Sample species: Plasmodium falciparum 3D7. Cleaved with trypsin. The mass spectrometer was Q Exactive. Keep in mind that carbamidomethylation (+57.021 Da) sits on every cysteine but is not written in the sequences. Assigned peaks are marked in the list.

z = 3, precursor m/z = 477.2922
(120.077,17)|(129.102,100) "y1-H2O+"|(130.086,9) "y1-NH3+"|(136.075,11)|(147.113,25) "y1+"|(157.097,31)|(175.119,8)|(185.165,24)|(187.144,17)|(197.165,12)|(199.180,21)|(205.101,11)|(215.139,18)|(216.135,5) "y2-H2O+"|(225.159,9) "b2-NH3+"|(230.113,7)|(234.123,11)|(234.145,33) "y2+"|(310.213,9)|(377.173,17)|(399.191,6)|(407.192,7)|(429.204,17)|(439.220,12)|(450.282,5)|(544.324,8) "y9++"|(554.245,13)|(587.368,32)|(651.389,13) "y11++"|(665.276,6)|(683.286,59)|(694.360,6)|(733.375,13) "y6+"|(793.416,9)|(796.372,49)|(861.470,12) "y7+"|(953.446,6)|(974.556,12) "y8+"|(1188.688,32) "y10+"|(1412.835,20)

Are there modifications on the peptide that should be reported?
No modification to report.

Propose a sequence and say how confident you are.
KLTLLKEQLESK
Est. probability: 99%

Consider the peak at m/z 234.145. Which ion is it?
For m/z 234.145, the assignment is y2+: the last 2 residues (SK), charge 1+.